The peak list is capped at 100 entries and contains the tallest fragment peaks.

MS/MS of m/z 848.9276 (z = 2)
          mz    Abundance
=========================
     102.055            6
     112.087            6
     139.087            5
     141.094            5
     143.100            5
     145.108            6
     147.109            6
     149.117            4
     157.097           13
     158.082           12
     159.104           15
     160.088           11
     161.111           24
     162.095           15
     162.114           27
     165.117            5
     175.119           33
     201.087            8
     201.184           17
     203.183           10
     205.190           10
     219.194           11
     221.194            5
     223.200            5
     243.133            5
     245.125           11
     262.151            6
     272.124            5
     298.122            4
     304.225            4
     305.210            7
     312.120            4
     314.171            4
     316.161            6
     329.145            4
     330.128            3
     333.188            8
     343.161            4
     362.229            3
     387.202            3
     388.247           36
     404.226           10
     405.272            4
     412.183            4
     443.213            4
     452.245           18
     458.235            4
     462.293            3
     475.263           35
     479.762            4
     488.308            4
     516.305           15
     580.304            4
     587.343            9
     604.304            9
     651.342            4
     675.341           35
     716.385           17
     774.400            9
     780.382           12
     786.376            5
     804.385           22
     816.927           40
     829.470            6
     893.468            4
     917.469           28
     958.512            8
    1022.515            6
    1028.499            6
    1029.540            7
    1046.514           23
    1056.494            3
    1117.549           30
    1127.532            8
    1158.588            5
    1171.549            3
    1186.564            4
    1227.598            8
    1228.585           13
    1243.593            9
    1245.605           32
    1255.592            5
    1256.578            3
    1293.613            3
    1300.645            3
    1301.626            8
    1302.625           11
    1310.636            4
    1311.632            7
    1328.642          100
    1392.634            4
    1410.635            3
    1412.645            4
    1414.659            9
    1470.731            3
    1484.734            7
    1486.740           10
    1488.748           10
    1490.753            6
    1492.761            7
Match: [iTRAQ8plex]-M[Oxidation]QAEIEAEAAASR
Est. probability: 99%
Mods: an iTRAQ 8-plex tag on the N-terminus and oxidation on M1
Formula: C62[13C]7H117N20[15N]O26S
Calculated mass: 1695.8405 Da
Error: +0.1 ppm
Backbone bonds with an ion: 12 of 12
Source protein: Uncharacterized protein (PTTT1_LOCUS18315, A0A8J9X1Q6)
Location: 52-64
Residues whose order the peaks leave open: none
Labelled peaks: y1 at 175.119; y2 at 262.151; y3 at 333.188; y4 at 404.226; y5 at 475.263; y6 at 604.304; y7 at 675.341; y8 at 804.385; y9 at 917.469; y10 at 1046.514; y11 at 1117.549; y12 at 1245.605; b1 at 452.245; b2 at 580.304; b3 at 651.342; b4 at 780.382; b5 at 893.468; b6 at 1022.515; y2-NH3 at 245.125; y3-NH3 at 316.161; y4-NH3 at 387.202; y5-NH3 at 458.235; y8-H2O at 786.376; y10-H2O at 1028.499; y12-H2O at 1227.598; y12-NH3 at 1228.585; b2-CH4SO at 516.305; b3-CH4SO at 587.343; b4-CH4SO at 716.385; b5-CH4SO at 829.470; b6-CH4SO at 958.512; b8-CH4SO at 1158.588; precursor-CH4SO^2 at 816.927; internal AEA at 272.124; internal EAE-H2O at 312.120; internal AEI at 314.171; internal QAE at 329.145; internal EAE at 330.128; internal AEAA at 343.161; internal AEIE at 443.213; imm. E at 102.055; imm. R-NH3 at 112.087; cleaved tag at 305.210

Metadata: Sample species: Phaeodactylum tricornutum. The diatom Phaeodactylum tricornutum was grown under varying iron levels over a diel cycle, or under short-term nitrogen changes with different nitrogen sources. The proteome and phosphoproteome were profiled with iTRAQ labelling to find phosphorylation changes tied to nutrient status. Digestion was done with trypsin. Instrument of acquisition: LTQ Orbitrap Velos.